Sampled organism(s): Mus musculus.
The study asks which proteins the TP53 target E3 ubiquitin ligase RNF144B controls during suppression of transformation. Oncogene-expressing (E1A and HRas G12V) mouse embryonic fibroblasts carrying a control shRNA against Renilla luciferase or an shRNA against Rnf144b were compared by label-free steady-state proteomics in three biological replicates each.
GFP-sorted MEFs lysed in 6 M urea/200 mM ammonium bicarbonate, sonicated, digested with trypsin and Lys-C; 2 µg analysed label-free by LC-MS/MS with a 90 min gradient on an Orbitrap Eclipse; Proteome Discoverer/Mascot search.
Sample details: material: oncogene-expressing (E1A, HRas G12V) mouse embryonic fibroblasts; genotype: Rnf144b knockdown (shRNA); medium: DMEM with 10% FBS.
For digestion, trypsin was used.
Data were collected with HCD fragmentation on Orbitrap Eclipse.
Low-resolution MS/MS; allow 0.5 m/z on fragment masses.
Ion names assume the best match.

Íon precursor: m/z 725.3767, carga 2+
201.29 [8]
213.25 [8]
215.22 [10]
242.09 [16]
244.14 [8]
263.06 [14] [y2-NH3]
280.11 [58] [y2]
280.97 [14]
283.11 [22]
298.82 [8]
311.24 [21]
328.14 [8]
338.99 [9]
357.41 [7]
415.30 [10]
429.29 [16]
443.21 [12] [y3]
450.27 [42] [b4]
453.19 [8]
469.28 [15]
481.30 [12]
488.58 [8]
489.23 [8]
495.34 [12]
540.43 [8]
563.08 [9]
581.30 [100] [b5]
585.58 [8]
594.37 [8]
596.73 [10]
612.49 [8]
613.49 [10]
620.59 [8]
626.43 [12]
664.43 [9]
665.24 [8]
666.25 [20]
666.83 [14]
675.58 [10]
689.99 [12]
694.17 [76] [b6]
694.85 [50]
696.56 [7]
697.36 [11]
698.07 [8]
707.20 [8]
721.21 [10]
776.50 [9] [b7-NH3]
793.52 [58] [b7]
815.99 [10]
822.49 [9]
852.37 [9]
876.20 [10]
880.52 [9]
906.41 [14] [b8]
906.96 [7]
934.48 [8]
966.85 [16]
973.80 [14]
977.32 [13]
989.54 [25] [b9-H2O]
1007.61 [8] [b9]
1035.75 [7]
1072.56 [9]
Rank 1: (-17.03)-QPIQMIVLTYFN
ID confidence: 0.99
Calculated mass: 1448.7374 Da; Precursor error: +1.0 ppm; Intensity explained: 41%; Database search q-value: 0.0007; Protein match: E3 ubiquitin-protein ligase Mdm2 (Mdm2, P23804); Protein positions: 478-489; Precursor neutral mass: 1448.739 Da